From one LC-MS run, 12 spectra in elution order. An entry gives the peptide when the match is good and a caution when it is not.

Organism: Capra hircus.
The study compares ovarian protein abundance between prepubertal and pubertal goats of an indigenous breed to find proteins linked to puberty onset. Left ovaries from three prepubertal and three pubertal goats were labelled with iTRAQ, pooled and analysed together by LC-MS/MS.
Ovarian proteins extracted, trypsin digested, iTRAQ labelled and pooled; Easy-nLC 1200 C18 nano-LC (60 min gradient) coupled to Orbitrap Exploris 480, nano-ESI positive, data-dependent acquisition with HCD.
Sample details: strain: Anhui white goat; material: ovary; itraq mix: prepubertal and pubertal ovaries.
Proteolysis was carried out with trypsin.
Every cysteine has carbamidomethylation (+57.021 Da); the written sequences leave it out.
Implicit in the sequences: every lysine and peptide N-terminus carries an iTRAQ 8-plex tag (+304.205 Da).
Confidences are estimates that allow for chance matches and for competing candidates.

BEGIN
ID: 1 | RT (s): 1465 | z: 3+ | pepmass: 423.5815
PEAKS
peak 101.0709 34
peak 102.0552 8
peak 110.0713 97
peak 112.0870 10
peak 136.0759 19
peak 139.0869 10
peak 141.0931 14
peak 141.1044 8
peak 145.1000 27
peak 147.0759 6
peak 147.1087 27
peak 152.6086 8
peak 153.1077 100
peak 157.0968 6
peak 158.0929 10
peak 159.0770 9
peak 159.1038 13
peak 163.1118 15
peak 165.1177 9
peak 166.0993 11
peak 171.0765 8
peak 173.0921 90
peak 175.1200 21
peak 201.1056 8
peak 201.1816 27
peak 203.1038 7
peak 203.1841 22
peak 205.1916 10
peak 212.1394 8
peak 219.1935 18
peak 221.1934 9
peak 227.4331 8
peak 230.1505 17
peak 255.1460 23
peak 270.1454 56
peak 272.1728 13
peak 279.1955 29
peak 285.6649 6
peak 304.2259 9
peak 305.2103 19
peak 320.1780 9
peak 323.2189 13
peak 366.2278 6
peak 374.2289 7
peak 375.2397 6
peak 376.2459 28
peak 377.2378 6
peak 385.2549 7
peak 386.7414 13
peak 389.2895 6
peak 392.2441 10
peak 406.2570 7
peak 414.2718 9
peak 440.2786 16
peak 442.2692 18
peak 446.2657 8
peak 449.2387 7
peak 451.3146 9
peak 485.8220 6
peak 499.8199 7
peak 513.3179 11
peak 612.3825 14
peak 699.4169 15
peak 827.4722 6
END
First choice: HQSVQLPR
Estimated probability: 99%
Marked peaks:
| m/z | ion |
|---|---|
| 110.0713 | H immonium |
| 101.0709 | Q immonium |
| 255.1460 | y2-NH3 |
| 175.1200 | y1 |
| 305.2103 | cleaved tag |
| 442.2692 | b1 |
| 699.4169 | y6 |
| 612.3825 | y5 |
| 272.1728 | y2 |
| 513.3179 | y4 |
| 112.0870 | R-NH3 immonium |
| 158.0929 | y1-NH3 |
| 320.1780 | b3-H2O++ |
| 414.2718 | a1 |
| 385.2549 | y3 |
| 285.6649 | b2++ |
| 827.4722 | y7 |

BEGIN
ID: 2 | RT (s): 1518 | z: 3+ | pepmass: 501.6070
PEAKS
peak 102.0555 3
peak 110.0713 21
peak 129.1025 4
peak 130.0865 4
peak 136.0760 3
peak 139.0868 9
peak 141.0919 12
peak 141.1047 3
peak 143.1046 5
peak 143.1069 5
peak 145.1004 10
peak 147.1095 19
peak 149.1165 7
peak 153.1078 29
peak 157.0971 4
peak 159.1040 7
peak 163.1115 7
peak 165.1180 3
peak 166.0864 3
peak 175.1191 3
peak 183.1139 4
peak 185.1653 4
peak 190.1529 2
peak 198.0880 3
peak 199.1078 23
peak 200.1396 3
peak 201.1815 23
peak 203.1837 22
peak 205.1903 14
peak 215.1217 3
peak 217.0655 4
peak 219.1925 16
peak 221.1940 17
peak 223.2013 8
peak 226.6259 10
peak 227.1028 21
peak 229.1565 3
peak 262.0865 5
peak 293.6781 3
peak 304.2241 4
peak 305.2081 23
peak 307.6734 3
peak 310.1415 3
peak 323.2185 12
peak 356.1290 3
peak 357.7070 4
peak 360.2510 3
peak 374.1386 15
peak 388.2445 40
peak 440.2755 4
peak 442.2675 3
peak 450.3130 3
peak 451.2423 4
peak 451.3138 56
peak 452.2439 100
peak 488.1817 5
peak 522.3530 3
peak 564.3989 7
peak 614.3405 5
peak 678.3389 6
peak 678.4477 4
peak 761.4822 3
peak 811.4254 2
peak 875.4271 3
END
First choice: M[+15.9949]PEM[+15.9949]NIK
Estimated probability: 98%
Marked peaks:
| m/z | ion |
|---|---|
| 452.2439 | b1 |
| 451.3138 | y1 |
| 305.2081 | cleaved tag |
| 374.1386 | internal PEM[+15.9949] |
| 564.3989 | y2 |
| 678.3389 | b3 |
| 614.3405 | b3-CH4SO |
| 678.4477 | y3 |
| 102.0555 | E immonium |
| 761.4822 | y4-CH4SO |

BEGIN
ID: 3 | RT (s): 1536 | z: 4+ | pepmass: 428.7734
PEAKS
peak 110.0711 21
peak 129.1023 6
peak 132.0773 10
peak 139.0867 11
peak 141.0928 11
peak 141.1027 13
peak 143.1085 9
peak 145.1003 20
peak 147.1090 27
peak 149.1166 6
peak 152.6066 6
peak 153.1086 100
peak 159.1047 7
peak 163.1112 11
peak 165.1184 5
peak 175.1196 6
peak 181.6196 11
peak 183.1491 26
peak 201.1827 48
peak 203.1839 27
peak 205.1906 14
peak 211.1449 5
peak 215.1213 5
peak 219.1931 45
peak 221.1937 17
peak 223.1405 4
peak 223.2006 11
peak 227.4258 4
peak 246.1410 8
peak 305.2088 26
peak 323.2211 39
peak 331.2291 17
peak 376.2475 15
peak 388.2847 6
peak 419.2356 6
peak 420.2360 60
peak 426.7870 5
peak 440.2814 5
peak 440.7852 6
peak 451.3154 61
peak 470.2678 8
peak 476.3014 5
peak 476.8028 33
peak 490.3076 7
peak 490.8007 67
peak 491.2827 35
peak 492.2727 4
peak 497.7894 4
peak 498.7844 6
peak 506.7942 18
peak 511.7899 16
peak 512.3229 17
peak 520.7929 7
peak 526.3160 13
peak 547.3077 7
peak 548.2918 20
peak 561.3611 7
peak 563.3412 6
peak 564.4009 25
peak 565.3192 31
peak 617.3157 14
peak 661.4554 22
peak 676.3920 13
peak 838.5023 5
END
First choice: DAGKAPLK
Estimated probability: 99%
Marked peaks:
| m/z | ion |
|---|---|
| 490.8007 | b4++ |
| 451.3154 | y1 |
| 420.2360 | b1 |
| 491.2827 | b2 |
| 305.2088 | cleaved tag |
| 564.4009 | y2 |
| 661.4554 | y3 |
| 548.2918 | b3 |
| 331.2291 | y3++ |
| 526.3160 | b5++ |
| 561.3611 | internal AGK |

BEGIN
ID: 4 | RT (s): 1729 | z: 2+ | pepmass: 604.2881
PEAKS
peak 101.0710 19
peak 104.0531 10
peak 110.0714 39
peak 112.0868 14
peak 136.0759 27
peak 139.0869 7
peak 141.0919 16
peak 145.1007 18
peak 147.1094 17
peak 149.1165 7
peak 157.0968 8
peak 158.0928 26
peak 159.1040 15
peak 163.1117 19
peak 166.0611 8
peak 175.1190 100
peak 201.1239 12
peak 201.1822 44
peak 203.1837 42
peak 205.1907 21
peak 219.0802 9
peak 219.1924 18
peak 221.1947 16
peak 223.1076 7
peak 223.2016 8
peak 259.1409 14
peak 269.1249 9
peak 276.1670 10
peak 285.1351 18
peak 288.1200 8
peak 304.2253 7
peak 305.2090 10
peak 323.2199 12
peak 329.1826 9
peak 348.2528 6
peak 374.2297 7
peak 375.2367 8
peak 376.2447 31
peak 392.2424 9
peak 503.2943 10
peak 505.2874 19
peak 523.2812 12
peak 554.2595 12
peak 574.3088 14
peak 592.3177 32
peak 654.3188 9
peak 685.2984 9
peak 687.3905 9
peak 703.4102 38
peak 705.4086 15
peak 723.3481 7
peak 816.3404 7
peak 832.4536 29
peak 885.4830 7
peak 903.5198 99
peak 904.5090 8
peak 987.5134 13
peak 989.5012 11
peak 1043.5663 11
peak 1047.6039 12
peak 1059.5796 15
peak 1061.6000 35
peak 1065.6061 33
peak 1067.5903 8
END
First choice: SMMSYER
Estimated probability: 90%
Marked peaks:
| m/z | ion |
|---|---|
| 175.1190 | y1 |
| 136.0759 | Y immonium |
| 158.0928 | y1-NH3 |
| 112.0868 | R-NH3 immonium |
| 523.2812 | b2 |
| 554.2595 | y4 |
| 104.0531 | M immonium |
| 392.2424 | b1 |
| 654.3188 | b3 |
| 685.2984 | y5 |
| 723.3481 | b4-H2O |
| 816.3404 | y6 |

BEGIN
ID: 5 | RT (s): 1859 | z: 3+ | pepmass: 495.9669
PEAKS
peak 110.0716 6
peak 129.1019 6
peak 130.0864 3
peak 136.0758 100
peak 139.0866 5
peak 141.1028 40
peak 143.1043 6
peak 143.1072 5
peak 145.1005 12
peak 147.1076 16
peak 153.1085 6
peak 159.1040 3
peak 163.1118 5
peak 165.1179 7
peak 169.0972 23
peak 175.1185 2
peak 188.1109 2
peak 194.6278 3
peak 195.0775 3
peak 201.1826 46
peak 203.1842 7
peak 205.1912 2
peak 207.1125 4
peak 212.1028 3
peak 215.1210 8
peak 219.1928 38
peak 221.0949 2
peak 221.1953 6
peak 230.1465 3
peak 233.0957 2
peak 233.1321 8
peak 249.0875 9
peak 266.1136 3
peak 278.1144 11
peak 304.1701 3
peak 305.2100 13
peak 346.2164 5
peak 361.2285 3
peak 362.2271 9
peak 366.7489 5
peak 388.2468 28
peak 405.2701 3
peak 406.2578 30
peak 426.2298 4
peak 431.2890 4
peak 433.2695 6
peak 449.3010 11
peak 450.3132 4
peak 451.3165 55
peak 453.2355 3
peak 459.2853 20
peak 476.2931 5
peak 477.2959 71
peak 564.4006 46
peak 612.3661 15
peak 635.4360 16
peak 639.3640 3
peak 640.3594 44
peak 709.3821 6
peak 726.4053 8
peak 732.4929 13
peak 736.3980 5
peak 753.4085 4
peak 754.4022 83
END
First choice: SSQFLAPK
Estimated probability: 30%
Alternatives: anything else [70%]
Marked peaks:
| m/z | ion |
|---|---|
| 754.4022 | b4 |
| 451.3165 | y1 |
| 305.2100 | cleaved tag |
| 732.4929 | y4 |
| 726.4053 | a4 |
| 366.7489 | y4++ |
| 736.3980 | b4-H2O |

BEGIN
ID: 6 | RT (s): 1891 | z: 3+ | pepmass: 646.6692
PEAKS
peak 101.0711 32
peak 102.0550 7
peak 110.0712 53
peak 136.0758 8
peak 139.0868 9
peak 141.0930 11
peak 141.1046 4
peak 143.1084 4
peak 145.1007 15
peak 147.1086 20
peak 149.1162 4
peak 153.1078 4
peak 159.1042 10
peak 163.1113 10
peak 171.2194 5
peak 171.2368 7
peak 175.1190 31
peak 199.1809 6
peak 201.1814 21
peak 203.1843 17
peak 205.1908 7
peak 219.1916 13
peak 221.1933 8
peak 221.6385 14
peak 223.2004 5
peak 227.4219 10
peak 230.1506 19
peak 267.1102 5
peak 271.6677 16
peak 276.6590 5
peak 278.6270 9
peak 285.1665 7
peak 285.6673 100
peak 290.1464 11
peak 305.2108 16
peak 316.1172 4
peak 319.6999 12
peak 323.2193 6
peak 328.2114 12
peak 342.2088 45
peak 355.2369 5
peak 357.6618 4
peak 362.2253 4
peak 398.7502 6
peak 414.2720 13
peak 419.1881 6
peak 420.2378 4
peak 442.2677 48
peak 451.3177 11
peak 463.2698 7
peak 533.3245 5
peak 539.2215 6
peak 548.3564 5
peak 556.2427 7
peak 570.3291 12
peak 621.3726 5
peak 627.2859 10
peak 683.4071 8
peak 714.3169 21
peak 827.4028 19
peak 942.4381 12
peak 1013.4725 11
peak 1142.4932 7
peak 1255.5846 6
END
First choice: HQLLEADISAHEDR
Estimated probability: 99%
Marked peaks:
| m/z | ion |
|---|---|
| 285.6673 | b2++ |
| 110.0712 | H immonium |
| 442.2677 | b1 |
| 342.2088 | b3++ |
| 101.0711 | Q immonium |
| 175.1190 | y1 |
| 714.3169 | y6 |
| 827.4028 | y7 |
| 305.2108 | cleaved tag |
| 221.6385 | b1++ |
| 414.2720 | a1 |
| 942.4381 | y8 |
| 570.3291 | b2 |
| 290.1464 | y2 |
| 1013.4725 | y9 |
| 627.2859 | y5 |
| 278.6270 | y4++ |
| 683.4071 | b3 |
| 556.2427 | y4 |
| 463.2698 | b5++ |
| 1142.4932 | y10 |
| 102.0550 | E immonium |
| 539.2215 | y4-NH3 |
| 1255.5846 | y11 |
| 398.7502 | b4++ |
| 419.1881 | y3 |
| 276.6590 | b2-H2O++ |
| 267.1102 | internal HE |
| 357.6618 | y6++ |

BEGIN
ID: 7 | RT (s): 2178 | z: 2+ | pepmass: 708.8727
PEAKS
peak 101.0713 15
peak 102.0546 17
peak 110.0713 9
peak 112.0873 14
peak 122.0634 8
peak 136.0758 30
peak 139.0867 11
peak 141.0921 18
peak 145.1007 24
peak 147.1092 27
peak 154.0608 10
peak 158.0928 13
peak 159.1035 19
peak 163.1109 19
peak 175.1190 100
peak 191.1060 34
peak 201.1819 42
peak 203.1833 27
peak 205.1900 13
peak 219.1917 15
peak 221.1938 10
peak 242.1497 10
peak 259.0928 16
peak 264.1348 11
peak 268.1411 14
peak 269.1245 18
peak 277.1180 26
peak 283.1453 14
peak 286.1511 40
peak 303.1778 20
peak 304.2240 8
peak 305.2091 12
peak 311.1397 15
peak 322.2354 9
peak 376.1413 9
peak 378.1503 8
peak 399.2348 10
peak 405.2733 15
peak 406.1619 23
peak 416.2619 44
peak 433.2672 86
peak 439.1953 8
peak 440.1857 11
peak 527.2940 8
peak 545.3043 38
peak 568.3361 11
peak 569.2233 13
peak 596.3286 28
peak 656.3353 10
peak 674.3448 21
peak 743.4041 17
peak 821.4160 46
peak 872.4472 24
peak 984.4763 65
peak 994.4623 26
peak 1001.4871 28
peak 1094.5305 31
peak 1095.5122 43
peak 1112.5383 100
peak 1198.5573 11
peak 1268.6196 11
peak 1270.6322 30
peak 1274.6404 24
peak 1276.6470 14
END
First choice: QYFEEIQR
Estimated probability: 99%
Marked peaks:
| m/z | ion |
|---|---|
| 175.1190 | y1 |
| 433.2672 | b1 |
| 984.4763 | y7 |
| 821.4160 | y6 |
| 416.2619 | y3 |
| 286.1511 | y2-NH3 |
| 545.3043 | y4 |
| 136.0758 | Y immonium |
| 1001.4871 | b5 |
| 596.3286 | b2 |
| 277.1180 | internal FE |
| 872.4472 | b4 |
| 406.1619 | internal FEE |
| 674.3448 | y5 |
| 303.1778 | y2 |
| 102.0546 | E immonium |
| 743.4041 | b3 |
| 259.0928 | internal EE |
| 311.1397 | internal YF |
| 101.0713 | Q immonium |
| 405.2733 | a1 |
| 112.0873 | R-NH3 immonium |
| 283.1453 | internal YF-CO |
| 158.0928 | y1-NH3 |
| 569.2233 | internal YFEE |
| 568.3361 | a2 |
| 656.3353 | y5-H2O |
| 242.1497 | internal IQ |
| 399.2348 | y3-NH3 |
| 527.2940 | y4-H2O |

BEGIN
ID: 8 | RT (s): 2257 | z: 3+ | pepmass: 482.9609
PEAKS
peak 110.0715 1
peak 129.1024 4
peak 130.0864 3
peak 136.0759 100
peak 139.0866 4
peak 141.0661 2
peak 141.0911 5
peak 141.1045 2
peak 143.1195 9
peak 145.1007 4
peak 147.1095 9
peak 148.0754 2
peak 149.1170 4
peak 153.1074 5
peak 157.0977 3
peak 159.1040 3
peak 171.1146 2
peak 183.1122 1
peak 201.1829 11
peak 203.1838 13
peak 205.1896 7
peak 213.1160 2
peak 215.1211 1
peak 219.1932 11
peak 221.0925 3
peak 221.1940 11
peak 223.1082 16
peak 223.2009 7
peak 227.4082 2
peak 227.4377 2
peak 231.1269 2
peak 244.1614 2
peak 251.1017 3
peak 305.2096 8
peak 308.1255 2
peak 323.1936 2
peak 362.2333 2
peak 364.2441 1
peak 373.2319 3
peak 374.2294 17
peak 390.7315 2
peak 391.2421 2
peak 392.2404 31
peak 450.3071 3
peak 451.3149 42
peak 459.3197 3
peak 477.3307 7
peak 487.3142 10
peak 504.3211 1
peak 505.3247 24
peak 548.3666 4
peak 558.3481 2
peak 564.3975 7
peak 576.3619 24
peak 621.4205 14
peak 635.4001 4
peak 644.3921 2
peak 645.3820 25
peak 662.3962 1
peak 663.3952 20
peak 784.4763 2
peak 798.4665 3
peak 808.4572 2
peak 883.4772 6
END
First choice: SLASYGLK
Estimated probability: 99%
Marked peaks:
| m/z | ion |
|---|---|
| 136.0759 | Y immonium |
| 451.3149 | y1 |
| 392.2404 | b1 |
| 645.3820 | b4-H2O |
| 576.3619 | b3 |
| 505.3247 | b2 |
| 663.3952 | b4 |
| 223.1082 | internal SY-CO |
| 621.4205 | y3 |
| 487.3142 | b2-H2O |
| 305.2096 | cleaved tag |
| 477.3307 | a2 |
| 564.3975 | y2 |
| 883.4772 | b6 |
| 635.4001 | a4 |
| 548.3666 | a3 |
| 221.0925 | internal YG |
| 251.1017 | internal SY |
| 784.4763 | y4 |
| 558.3481 | b3-H2O |
| 364.2441 | a1 |

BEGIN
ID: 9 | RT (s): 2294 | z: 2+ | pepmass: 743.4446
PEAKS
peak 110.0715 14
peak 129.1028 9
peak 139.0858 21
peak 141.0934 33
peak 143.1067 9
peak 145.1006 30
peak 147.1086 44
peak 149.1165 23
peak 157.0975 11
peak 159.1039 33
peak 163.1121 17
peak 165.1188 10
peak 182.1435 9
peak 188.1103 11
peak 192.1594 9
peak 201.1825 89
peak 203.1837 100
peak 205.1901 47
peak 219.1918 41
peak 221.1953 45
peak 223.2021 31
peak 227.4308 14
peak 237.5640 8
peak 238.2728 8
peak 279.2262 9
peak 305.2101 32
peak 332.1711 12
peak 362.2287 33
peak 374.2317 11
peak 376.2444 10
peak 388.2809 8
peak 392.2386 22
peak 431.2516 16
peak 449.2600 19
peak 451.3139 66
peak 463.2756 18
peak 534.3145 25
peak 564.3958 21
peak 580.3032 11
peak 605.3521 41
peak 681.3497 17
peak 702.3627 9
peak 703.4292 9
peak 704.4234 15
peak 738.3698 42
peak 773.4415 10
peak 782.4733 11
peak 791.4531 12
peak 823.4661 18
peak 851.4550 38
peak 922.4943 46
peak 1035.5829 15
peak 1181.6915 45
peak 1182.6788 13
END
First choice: GSMTGLALK
Estimated probability: 99%
Marked peaks:
| m/z | ion |
|---|---|
| 451.3139 | y1 |
| 922.4943 | b7 |
| 738.3698 | b5 |
| 851.4550 | b6 |
| 362.2287 | b1 |
| 305.2101 | cleaved tag |
| 564.3958 | y2 |
| 449.2600 | b2 |
| 681.3497 | b4 |
| 431.2516 | b2-H2O |
| 1035.5829 | b8 |
| 580.3032 | b3 |

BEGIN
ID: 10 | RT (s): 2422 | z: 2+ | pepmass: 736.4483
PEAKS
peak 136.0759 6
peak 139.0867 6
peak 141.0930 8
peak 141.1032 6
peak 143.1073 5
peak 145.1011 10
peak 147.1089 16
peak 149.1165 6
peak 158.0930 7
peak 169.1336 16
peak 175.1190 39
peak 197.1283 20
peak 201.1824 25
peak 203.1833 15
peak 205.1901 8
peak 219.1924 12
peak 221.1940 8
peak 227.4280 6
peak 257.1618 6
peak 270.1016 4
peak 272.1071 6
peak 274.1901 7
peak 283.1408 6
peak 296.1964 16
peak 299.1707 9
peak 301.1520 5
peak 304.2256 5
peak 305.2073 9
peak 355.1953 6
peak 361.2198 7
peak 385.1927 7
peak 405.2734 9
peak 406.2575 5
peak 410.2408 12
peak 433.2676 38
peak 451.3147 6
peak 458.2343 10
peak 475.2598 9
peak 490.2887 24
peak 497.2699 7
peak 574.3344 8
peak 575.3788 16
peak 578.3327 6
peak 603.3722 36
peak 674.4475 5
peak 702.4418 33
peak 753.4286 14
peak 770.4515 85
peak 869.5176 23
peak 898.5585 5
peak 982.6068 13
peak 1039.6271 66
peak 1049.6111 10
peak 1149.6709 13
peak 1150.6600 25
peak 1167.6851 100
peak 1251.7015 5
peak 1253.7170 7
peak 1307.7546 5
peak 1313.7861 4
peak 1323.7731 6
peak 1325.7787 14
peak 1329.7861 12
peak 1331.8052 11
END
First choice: QGLVPVVNSVR
Estimated probability: 99%
Marked peaks:
| m/z | ion |
|---|---|
| 770.4515 | y7 |
| 1039.6271 | y10 |
| 175.1190 | y1 |
| 433.2676 | b1 |
| 603.3722 | b3 |
| 702.4418 | b4 |
| 490.2887 | b2 |
| 869.5176 | y8 |
| 197.1283 | internal VP |
| 575.3788 | a3 |
| 169.1336 | internal VP-CO |
| 296.1964 | internal VPV |
| 753.4286 | y7-NH3 |
| 982.6068 | y9 |
| 410.2408 | internal PVVN |
| 458.2343 | y4-NH3 |
| 405.2734 | a1 |
| 475.2598 | y4 |
| 574.3344 | y5 |
| 158.0930 | y1-NH3 |
| 497.2699 | internal PVVNS |
| 361.2198 | y3 |
| 274.1901 | y2 |
| 257.1618 | y2-NH3 |
| 283.1408 | internal VNS-H2O |
| 898.5585 | b6 |
| 674.4475 | a4 |
| 301.1520 | internal VNS |

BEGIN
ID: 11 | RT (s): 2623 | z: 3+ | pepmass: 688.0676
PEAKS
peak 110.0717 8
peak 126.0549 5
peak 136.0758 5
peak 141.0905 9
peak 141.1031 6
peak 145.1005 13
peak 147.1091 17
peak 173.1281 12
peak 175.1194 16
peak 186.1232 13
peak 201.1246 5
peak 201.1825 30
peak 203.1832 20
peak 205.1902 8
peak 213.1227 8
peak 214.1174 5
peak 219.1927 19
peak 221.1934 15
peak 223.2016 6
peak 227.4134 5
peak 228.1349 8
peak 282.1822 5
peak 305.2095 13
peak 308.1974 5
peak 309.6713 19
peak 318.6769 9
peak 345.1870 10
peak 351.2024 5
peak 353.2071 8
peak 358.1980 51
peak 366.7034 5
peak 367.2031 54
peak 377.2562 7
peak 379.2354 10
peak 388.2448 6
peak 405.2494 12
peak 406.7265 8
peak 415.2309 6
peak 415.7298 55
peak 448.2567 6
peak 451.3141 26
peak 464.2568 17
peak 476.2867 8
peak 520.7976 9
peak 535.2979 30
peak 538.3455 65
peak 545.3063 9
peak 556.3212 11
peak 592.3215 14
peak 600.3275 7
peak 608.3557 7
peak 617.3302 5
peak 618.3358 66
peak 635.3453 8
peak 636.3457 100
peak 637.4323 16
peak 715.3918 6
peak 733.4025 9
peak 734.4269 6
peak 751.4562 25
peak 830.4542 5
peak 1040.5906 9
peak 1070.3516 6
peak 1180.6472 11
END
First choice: TETPPPLASLNVSK
Estimated probability: 99%
Marked peaks:
| m/z | ion |
|---|---|
| 636.3457 | b3 |
| 618.3358 | b3-H2O |
| 538.3455 | y2 |
| 535.2979 | b2 |
| 451.3141 | y1 |
| 751.4562 | y4 |
| 305.2095 | cleaved tag |
| 405.2494 | internal PPPL |
| 1180.6472 | b9-H2O |
| 1040.5906 | b7 |
| 733.4025 | b4 |
| 476.2867 | y6++ |
| 608.3557 | a3 |
| 715.3918 | b4-H2O |
| 734.4269 | y4-NH3 |
| 830.4542 | b5 |

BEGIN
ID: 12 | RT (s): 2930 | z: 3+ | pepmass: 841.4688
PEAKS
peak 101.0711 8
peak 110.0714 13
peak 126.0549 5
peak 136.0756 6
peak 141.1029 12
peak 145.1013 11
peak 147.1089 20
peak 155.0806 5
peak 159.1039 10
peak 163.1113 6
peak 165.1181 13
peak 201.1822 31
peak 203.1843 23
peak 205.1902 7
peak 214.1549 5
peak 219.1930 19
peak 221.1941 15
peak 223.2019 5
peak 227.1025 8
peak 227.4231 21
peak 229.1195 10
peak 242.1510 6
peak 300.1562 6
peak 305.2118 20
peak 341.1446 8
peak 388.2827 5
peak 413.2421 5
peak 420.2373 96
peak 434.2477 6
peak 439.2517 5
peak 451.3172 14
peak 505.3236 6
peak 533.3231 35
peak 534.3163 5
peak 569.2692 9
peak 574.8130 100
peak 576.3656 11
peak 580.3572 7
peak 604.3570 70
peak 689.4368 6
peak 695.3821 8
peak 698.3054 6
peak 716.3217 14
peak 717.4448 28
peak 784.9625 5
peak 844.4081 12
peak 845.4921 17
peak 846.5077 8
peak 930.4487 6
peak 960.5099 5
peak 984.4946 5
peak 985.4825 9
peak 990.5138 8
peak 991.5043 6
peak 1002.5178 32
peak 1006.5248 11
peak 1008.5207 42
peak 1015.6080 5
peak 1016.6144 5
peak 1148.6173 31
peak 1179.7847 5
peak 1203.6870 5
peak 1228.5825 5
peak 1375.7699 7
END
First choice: DLAIQLGMLDPAERDEK
Estimated probability: 90%
Marked peaks:
| m/z | ion |
|---|---|
| 574.8130 | y7++ |
| 420.2373 | b1 |
| 604.3570 | b3 |
| 533.3231 | b2 |
| 1148.6173 | y7 |
| 717.4448 | b4 |
| 305.2118 | cleaved tag |
| 845.4921 | b5 |
| 451.3172 | y1 |
| 576.3656 | a3 |
| 229.1195 | internal LD |
| 569.2692 | internal PAERD |
| 101.0711 | Q immonium |
| 695.3821 | y3 |
| 580.3572 | y2 |
| 505.3236 | a2 |
| 698.3054 | internal PAERDE |
| 242.1510 | internal IQ |
| 1016.6144 | b7 M+1 |
| 1015.6080 | b7 |
| 214.1549 | internal IQ-CO |